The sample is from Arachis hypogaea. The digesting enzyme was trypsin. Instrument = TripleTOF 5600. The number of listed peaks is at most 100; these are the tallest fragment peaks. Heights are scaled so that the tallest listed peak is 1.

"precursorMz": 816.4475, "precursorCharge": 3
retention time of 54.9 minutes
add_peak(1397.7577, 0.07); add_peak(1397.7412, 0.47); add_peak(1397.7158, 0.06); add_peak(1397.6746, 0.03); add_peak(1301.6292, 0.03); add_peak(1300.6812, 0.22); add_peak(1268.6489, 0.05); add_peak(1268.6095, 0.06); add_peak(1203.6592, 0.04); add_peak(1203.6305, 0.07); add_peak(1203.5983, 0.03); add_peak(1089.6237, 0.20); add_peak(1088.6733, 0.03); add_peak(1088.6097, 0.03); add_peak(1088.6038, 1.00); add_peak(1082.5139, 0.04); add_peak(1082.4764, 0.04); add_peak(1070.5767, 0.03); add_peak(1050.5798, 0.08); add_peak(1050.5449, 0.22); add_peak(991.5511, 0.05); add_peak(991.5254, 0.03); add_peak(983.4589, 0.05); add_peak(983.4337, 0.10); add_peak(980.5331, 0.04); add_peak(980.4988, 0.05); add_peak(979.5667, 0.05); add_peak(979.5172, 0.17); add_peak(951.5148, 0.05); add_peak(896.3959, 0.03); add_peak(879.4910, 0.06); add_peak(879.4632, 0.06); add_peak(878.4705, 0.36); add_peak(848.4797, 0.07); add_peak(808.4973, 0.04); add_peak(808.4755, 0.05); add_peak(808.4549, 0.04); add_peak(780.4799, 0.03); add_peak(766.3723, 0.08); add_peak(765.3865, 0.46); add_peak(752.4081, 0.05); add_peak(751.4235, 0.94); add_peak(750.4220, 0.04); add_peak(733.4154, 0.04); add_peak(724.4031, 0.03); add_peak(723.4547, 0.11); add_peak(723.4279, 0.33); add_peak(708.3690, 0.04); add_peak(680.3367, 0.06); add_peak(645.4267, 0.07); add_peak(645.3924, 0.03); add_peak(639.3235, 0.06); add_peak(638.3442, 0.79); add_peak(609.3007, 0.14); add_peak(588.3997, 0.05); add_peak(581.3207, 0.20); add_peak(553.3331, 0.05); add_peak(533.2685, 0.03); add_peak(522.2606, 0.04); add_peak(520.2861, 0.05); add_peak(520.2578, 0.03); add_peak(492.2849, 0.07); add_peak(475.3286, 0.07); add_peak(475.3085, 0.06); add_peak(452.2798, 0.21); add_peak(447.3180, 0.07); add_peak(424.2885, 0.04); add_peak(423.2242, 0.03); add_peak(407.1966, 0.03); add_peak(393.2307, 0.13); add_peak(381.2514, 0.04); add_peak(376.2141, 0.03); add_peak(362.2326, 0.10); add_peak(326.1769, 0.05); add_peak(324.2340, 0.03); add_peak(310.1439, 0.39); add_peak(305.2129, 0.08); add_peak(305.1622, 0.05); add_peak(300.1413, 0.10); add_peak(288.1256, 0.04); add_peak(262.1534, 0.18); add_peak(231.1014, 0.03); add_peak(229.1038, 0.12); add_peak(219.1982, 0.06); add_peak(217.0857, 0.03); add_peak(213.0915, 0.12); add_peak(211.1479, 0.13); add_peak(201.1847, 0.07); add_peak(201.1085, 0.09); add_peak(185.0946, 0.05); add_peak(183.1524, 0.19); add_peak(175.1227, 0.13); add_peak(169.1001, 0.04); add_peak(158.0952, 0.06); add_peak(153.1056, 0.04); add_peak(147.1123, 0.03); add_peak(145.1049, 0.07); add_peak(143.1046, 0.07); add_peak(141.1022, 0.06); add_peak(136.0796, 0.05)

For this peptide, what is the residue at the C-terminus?
R, arginine.

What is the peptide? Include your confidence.
[+304.2054]-FEGIPMAPPDPILGVSEAFR [confident]

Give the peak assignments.
158.0952 y1-NH3 | 305.1622 y2-NH3 | 305.2129 tag ion | 381.2514 int. PILG | 393.2307 y3 | 423.2242 int. PDPI | 424.2885 a1 | 452.2798 b1 | 522.2606 y4 | 553.3331 a2 | 581.3207 b2 | 609.3007 y5 | 638.3442 b3 | 708.3690 y6 | 723.4279 a4 | 733.4154 b4-H2O | 751.4235 b4 | 765.3865 y7 | 848.4797 b5 | 878.4705 y8 | 979.5172 b6 | 991.5511 y9 | 1050.5449 b7 | 1088.6097 y10 | 1203.6305 y11 | 1300.6812 y12 | 1397.7412 y13
Probably co-isolated: [+304.2054]-GILGYTEDDVVSTDFVGDSR, 3+, precursor 817.08. Ions: 533.2685 y5 | 588.3997 b3 | 680.3367 y6 | 983.4337 y9 | 1082.5139 y10